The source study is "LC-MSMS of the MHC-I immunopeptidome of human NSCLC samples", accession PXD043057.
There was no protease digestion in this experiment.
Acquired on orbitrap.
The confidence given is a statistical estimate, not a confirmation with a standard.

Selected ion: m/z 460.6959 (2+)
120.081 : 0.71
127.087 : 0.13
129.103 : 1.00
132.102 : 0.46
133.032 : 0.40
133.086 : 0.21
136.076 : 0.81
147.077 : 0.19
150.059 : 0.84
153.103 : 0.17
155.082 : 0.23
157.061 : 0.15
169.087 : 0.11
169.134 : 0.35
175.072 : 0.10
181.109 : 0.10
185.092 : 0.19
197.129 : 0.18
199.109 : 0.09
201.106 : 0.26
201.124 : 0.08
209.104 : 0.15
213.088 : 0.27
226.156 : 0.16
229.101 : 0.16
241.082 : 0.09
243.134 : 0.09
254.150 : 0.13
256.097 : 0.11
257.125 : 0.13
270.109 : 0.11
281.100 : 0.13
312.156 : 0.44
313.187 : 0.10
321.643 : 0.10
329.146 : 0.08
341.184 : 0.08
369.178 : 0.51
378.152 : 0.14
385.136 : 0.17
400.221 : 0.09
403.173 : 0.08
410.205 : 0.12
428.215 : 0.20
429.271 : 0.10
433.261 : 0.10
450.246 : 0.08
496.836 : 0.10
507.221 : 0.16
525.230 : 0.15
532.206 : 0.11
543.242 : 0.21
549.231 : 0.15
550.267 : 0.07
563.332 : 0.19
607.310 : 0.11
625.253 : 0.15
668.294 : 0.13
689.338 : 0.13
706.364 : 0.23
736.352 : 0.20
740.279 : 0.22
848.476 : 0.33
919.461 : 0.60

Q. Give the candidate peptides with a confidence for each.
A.
- SSGPVDPMM - 99%

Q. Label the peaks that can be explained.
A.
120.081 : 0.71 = unknown
127.087 : 0.13 = unknown
129.103 : 1.00 = unknown
132.102 : 0.46 = unknown
133.032 : 0.40 = unknown
133.086 : 0.21 = unknown
136.076 : 0.81 = unknown
147.077 : 0.19 = a2
150.059 : 0.84 = y1
153.103 : 0.17 = unknown
155.082 : 0.23 = unknown
157.061 : 0.15 = b2-H2O
169.087 : 0.11 = unknown
169.134 : 0.35 = unknown
175.072 : 0.10 = b2
181.109 : 0.10 = unknown
185.092 : 0.19 = unknown
197.129 : 0.18 = unknown
199.109 : 0.09 = unknown
201.106 : 0.26 = unknown
201.124 : 0.08 = unknown
209.104 : 0.15 = unknown
213.088 : 0.27 = unknown
226.156 : 0.16 = unknown
229.101 : 0.16 = unknown
241.082 : 0.09 = unknown
243.134 : 0.09 = unknown
254.150 : 0.13 = unknown
256.097 : 0.11 = unknown
257.125 : 0.13 = unknown
270.109 : 0.11 = unknown
281.100 : 0.13 = y2
312.156 : 0.44 = unknown
313.187 : 0.10 = unknown
321.643 : 0.10 = unknown
329.146 : 0.08 = b4
341.184 : 0.08 = unknown
369.178 : 0.51 = unknown
378.152 : 0.14 = y3
385.136 : 0.17 = unknown
400.221 : 0.09 = a5
403.173 : 0.08 = unknown
410.205 : 0.12 = b5-H2O
428.215 : 0.20 = b5
429.271 : 0.10 = unknown
433.261 : 0.10 = unknown
450.246 : 0.08 = unknown
496.836 : 0.10 = unknown
507.221 : 0.16 = unknown
525.230 : 0.15 = b6-H2O
532.206 : 0.11 = unknown
543.242 : 0.21 = b6
549.231 : 0.15 = unknown
550.267 : 0.07 = unknown
563.332 : 0.19 = unknown
607.310 : 0.11 = unknown
625.253 : 0.15 = unknown
668.294 : 0.13 = unknown
689.338 : 0.13 = unknown
706.364 : 0.23 = unknown
736.352 : 0.20 = unknown
740.279 : 0.22 = unknown
848.476 : 0.33 = unknown
919.461 : 0.60 = unknown

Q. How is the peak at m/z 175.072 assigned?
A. The signal at m/z 175.072 is annotated b2: the first 2 residues (SS), charge 1+.